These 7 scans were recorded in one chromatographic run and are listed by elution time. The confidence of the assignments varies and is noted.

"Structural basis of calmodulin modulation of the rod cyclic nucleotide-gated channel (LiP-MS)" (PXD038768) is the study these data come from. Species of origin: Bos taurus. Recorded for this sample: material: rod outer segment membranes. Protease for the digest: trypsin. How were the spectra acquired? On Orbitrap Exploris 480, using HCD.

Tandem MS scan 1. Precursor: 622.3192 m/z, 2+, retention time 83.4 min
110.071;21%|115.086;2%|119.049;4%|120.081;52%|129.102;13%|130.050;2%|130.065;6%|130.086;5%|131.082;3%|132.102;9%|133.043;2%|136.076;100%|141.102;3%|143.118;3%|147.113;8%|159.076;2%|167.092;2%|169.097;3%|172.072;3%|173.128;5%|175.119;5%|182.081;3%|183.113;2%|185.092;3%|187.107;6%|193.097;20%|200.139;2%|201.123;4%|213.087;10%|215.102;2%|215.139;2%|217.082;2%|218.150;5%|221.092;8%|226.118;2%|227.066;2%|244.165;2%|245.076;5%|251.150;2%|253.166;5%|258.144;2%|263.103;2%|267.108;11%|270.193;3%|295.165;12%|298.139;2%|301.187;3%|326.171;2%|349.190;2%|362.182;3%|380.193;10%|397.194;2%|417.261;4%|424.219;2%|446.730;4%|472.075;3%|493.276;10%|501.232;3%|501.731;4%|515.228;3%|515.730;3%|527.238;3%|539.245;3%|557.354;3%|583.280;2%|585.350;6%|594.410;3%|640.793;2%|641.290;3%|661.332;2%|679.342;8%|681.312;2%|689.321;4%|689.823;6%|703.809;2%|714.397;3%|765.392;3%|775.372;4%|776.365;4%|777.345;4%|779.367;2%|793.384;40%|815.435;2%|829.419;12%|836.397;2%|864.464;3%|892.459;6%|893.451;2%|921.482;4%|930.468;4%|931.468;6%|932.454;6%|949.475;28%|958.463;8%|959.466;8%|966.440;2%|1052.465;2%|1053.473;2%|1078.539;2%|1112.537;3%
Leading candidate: HEILEGNVGYL [near certain, 99%]
Bonds covered: 8 of 10; Protein's organism: Bos taurus; Observed mass: 1242.624 Da; Specificity: one end was not made by the enzyme
Marked peaks:
m/z 110.071: Imm-H
m/z 132.102: y1+
m/z 136.076: Imm-Y
m/z 172.072: int. GN
m/z 193.097: int. GY-CO
m/z 221.092: int. GY
m/z 267.108: b2+
m/z 295.165: y2+
m/z 362.182: b3-H2O+
m/z 380.193: b3+
m/z 397.194: b7++
m/z 446.730: b8++
m/z 493.276: b4+
m/z 661.332: b6-H2O+
m/z 679.342: b6+
m/z 765.392: a7+
m/z 775.372: b7-H2O+
m/z 793.384: b7+
m/z 892.459: b8+
m/z 921.482: a9+
m/z 931.468: b9-H2O+
m/z 932.454: b9-NH3+
m/z 949.475: b9+
m/z 1112.537: b10+

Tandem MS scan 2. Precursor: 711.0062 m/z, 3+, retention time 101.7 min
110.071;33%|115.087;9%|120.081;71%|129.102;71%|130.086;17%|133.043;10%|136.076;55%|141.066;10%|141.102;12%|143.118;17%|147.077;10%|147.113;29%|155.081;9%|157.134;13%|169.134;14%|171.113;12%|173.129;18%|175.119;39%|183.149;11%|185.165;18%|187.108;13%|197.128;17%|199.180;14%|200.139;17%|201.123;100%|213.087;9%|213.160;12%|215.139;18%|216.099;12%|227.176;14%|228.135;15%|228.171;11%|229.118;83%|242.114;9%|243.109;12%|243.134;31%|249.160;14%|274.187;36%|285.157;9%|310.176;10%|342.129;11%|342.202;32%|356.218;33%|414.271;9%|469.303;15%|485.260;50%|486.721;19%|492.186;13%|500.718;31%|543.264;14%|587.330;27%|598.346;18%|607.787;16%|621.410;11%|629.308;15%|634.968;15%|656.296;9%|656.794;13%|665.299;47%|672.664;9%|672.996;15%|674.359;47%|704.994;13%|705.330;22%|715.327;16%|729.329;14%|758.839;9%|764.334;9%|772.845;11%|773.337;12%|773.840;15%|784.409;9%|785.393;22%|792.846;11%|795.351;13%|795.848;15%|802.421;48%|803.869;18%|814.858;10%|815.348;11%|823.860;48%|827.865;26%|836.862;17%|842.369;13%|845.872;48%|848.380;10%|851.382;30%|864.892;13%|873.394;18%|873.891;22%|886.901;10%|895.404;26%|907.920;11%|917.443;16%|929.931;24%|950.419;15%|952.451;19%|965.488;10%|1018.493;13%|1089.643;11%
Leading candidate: DLLVTGAYEITDQSGGAGGLR + a potassium ion in place of a proton (+37.956 Da) (site open) [very likely, 90%]
Protein's organism: Bos taurus; Observed mass: 2129.997 Da
Marked peaks:
m/z 136.076: Imm-Y
m/z 175.119: y1+
m/z 201.123: a2+
m/z 228.135: int. GGL
m/z 229.118: b2+
m/z 243.109: int. GGAG
m/z 342.202: b3+
m/z 587.330: y7+
m/z 634.968: y19+++
m/z 672.664: y20+++
m/z 672.996: y20+++ isotope
m/z 674.359: y8+
m/z 705.330: parent-NH3+++
m/z 784.409: y9-H2O+
m/z 785.393: y9-NH3+
m/z 795.351: y16++
m/z 795.848: y16++ isotope
m/z 802.421: y9+
m/z 836.862: y17-H2O++
m/z 845.872: y17++
m/z 886.901: y18-NH3++
m/z 895.404: y18++
m/z 917.443: y10+
m/z 1018.493: y11+

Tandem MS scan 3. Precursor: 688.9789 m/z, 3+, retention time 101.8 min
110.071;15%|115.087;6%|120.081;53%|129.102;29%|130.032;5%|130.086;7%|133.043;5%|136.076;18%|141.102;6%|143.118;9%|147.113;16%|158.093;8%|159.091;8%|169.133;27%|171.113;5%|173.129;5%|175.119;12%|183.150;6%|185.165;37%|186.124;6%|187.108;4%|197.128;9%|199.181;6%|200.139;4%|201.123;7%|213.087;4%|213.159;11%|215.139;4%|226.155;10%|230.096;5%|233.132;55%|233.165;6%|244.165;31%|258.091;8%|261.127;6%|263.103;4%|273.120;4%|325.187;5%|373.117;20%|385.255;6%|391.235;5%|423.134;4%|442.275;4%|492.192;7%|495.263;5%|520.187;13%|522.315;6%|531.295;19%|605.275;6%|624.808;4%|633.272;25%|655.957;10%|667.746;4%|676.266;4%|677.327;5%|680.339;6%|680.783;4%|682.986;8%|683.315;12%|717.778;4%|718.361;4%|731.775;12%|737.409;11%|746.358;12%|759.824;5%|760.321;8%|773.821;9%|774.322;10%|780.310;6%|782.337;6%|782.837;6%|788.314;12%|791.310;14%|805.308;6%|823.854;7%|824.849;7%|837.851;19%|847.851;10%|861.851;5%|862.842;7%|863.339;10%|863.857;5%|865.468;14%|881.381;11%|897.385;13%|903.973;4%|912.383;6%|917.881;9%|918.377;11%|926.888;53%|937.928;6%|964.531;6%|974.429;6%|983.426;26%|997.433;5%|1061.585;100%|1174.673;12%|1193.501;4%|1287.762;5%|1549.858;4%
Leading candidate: VLGFC[Carbamidomethyl]HYYLPEEQFPK and a calcium ion in place of two protons (+37.947 Da), position not fixed by the fragments [very likely, 90%]
Protein's organism: Bos taurus; Observed mass: 2063.915 Da
Marked peaks:
m/z 110.071: Imm-H
m/z 120.081: Imm-F
m/z 129.102: y1-H2O+
m/z 130.086: y1-NH3+
m/z 133.043: Imm-C(cam)
m/z 136.076: Imm-Y
m/z 147.113: y1+
m/z 185.165: a2+
m/z 213.159: b2+
m/z 226.155: y2-H2O+
m/z 244.165: y2+
m/z 391.235: y3+
m/z 655.957: y15+++
m/z 773.821: b12++
m/z 774.322: b12++ isotope
m/z 824.849: y12++
m/z 837.851: b13++
m/z 912.383: y7+
m/z 917.881: y14-H2O++
m/z 918.377: y14-NH3++
m/z 926.888: y14++
m/z 974.429: y15-H2O++
m/z 983.426: y15++

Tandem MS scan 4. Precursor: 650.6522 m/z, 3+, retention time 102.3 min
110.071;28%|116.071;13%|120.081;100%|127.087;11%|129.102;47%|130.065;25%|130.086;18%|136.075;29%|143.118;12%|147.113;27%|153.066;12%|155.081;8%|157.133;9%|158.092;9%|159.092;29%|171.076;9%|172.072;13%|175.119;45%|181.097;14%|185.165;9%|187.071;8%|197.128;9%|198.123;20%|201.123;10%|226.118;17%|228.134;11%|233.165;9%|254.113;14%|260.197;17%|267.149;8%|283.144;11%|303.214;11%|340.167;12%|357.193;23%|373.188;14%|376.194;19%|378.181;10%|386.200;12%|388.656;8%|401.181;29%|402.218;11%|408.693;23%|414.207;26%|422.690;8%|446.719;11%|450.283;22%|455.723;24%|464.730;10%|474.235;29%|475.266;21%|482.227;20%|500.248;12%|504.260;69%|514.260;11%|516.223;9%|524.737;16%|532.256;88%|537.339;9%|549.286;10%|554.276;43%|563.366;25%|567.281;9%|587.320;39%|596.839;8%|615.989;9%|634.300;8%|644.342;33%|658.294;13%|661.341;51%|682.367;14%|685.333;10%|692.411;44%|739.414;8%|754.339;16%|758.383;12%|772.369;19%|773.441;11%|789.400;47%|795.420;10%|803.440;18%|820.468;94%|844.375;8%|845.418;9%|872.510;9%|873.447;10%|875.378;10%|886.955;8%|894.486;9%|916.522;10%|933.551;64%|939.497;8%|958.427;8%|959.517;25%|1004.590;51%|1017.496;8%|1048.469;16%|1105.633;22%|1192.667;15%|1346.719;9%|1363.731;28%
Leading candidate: H[Carbamidomethyl]GYKDWFGIQWVSNR [long shot, 35%]; or [Carbamidomethyl]-HGYKDWFGIQWVSNR [long shot, 15%]; or HGYK[Carbamidomethyl]DWFGIQWVSNR [long shot, 10%]; or HGYKD[Carbamidomethyl]WFGIQWVSNR [long shot, 5%]
The site of the modification is ambiguous.
Observed mass: 1948.935 Da
Marked peaks for the first candidate:
m/z 110.071: Imm-H
m/z 120.081: Imm-F
m/z 136.075: Imm-Y
m/z 158.092: y1-NH3+
m/z 159.092: Imm-W
m/z 175.119: y1+
m/z 373.188: int. WVS
m/z 376.194: y3+
m/z 386.200: y6-H2O++
m/z 422.690: b6++
m/z 475.266: y4+
m/z 504.260: int. WFGI
m/z 516.223: b8-NH3++
m/z 524.737: b8++
m/z 658.294: b5+
m/z 661.341: y5+
m/z 772.369: y6-NH3+
m/z 789.400: y6+
m/z 844.375: b6+
m/z 1048.469: b8+

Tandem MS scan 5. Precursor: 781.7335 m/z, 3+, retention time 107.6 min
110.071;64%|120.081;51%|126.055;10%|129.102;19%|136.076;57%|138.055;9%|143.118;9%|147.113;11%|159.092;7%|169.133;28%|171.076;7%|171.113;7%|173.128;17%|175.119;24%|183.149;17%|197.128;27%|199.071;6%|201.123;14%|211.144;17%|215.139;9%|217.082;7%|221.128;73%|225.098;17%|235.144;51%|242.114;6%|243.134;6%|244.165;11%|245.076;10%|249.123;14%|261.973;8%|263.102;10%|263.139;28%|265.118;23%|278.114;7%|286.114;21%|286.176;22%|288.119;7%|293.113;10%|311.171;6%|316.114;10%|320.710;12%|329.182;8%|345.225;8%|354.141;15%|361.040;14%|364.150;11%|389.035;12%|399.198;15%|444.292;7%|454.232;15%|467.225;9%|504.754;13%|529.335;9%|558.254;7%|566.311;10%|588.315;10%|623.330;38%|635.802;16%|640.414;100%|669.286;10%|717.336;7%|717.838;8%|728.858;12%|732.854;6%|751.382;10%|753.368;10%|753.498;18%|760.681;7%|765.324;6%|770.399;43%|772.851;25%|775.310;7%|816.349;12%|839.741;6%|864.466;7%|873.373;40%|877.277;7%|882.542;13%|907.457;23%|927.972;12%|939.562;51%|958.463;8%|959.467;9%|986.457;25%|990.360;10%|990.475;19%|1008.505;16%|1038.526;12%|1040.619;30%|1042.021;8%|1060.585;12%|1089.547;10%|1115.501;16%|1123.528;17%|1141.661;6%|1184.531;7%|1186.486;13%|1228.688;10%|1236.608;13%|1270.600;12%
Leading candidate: SHELSDFGLESTTGEIPVVAVR [near certain, 99%]
Bonds covered: 17 of 21; Protein's organism: Bos taurus; Observed mass: 2342.179 Da; Specificity: one end was not made by the enzyme
Marked peaks:
m/z 110.071: Imm-H
m/z 120.081: Imm-F
m/z 175.119: y1+
m/z 225.098: b2+
m/z 288.119: int. TGE
m/z 320.710: y6++
m/z 345.225: y3+
m/z 354.141: b3+
m/z 444.292: y4+
m/z 467.225: b4+
m/z 558.254: b10++
m/z 640.414: y6+
m/z 669.286: b6+
m/z 753.498: y7+
m/z 816.349: b7+
m/z 873.373: b8+
m/z 882.542: y8+
m/z 939.562: y9+
m/z 958.463: a9+
m/z 986.457: b9+
m/z 1040.619: y10+
m/z 1115.501: b10+
m/z 1141.661: y11+
m/z 1184.531: b11-H2O+
m/z 1228.688: y12+

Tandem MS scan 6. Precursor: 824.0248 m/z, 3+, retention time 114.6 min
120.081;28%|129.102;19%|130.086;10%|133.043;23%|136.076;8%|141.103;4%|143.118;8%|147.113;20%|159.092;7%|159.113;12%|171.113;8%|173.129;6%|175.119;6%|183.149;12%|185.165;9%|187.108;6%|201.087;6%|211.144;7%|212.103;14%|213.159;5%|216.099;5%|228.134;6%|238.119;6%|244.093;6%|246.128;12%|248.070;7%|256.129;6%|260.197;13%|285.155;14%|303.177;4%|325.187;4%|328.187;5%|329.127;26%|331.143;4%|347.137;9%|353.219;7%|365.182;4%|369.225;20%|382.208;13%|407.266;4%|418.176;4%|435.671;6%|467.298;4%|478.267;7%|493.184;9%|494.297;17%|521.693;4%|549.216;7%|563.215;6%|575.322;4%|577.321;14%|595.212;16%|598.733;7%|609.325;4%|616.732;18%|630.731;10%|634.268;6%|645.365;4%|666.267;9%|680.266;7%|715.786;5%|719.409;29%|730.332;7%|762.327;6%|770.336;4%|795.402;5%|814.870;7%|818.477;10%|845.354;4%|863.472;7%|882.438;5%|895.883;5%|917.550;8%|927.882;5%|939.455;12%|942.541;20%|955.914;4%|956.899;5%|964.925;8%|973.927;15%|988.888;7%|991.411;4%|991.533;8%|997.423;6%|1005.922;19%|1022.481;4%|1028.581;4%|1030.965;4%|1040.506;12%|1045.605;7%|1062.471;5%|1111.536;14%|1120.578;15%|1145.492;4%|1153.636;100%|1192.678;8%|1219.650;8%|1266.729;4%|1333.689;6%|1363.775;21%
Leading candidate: VSC[Carbamidomethyl]LGVTDDGM[Oxidation]AVATGSWDSFLK and a calcium ion in place of two protons (+37.947 Da), position not fixed by the fragments [very likely, 90%]
Observed mass: 2469.053 Da
Marked peaks:
m/z 120.081: Imm-F
m/z 129.102: y1-H2O+
m/z 130.086: y1-NH3+
m/z 133.043: Imm-C(cam)
m/z 147.113: y1+
m/z 159.092: Imm-W
m/z 159.113: a2+
m/z 187.108: b2+
m/z 260.197: y2+
m/z 329.127: b3-H2O+
m/z 331.143: int. C[Carbamidomethyl]LG
m/z 347.137: b3+
m/z 407.266: y3+
m/z 418.176: int. SC[Carbamidomethyl]LG
m/z 494.297: y4+
m/z 609.325: y5+
m/z 795.402: y6+
m/z 882.438: y7+
m/z 895.883: y17-CH4SO++
m/z 927.882: y17++
m/z 939.455: y8+
m/z 973.927: y19-CH4SO++
m/z 997.423: y19-NH3++
m/z 1005.922: y19++
m/z 1040.506: y9+
m/z 1062.471: y20++
m/z 1111.536: y10+

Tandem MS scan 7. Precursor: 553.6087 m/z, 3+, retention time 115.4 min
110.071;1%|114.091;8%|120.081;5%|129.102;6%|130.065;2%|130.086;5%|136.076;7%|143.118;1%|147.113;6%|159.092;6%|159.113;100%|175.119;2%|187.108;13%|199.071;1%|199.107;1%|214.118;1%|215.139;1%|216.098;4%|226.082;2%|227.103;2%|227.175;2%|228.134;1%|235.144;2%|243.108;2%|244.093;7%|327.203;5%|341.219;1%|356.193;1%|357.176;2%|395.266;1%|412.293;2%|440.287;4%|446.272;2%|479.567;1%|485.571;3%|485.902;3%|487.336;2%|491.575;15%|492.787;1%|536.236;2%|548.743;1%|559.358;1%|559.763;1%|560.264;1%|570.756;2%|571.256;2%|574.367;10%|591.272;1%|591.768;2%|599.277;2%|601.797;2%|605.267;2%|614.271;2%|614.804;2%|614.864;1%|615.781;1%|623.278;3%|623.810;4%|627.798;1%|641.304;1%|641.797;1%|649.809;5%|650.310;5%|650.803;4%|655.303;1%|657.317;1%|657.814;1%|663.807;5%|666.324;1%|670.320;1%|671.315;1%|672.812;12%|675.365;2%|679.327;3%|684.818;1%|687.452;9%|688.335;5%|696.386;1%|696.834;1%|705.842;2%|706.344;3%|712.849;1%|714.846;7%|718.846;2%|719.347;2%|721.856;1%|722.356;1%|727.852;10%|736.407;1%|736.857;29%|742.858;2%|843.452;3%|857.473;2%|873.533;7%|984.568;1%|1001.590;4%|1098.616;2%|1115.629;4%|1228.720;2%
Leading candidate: SVPETWKAFLESVK, carrying a calcium ion in place of two protons (+37.947 Da) at an undetermined site [long shot, 35%]
Observed mass: 1657.804 Da
Marked peaks:
m/z 120.081: Imm-F
m/z 129.102: y1-H2O+
m/z 130.086: y1-NH3+
m/z 147.113: y1+
m/z 159.092: Imm-W
m/z 159.113: a2+
m/z 187.108: b2+
m/z 491.575: y12+++
m/z 599.277: b10++
m/z 663.807: b11++
m/z 679.327: y11-H2O++
m/z 688.335: y11++
m/z 727.852: y12-H2O++
m/z 736.857: y12++